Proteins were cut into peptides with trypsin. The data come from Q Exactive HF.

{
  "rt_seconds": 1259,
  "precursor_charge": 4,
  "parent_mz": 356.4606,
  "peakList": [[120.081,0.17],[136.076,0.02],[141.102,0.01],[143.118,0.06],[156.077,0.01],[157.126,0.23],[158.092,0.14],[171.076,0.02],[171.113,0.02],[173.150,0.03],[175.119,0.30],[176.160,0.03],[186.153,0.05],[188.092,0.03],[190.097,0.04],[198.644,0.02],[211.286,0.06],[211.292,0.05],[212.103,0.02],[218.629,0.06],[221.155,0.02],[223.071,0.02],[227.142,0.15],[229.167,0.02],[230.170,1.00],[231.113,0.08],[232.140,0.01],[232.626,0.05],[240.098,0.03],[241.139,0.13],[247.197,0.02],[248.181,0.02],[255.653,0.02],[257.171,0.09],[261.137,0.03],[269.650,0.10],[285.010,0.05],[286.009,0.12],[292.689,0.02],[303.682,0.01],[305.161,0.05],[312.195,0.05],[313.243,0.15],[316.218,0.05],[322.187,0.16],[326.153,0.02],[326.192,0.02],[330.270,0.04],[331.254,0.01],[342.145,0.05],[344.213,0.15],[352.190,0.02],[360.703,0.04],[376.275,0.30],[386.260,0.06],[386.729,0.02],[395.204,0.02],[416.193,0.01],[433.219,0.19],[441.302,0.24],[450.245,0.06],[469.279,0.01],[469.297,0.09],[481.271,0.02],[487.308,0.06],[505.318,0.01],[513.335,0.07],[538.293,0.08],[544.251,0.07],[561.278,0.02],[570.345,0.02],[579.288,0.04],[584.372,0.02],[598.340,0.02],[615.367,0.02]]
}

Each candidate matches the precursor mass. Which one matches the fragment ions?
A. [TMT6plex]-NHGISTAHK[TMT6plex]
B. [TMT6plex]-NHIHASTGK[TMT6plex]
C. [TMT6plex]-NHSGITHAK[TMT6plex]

The answer is A, [TMT6plex]-NHGISTAHK[TMT6plex].

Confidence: 0.99
Peaks accounted for: 230.170 [whole tag], 232.626 [b2-NH3++], 241.139 [b2++], 257.171 [y2++], 261.137 [b3-NH3++], 269.650 [b3++], 292.689 [y3++], 316.218 [a1], 326.192 [b4++], 344.213 [b1], 360.703 [b5-H2O++], 376.275 [y1], 386.729 [y5++], 395.204 [int. HGIS], 481.271 [b2], 513.335 [y2], 538.293 [b3], 584.372 [y3]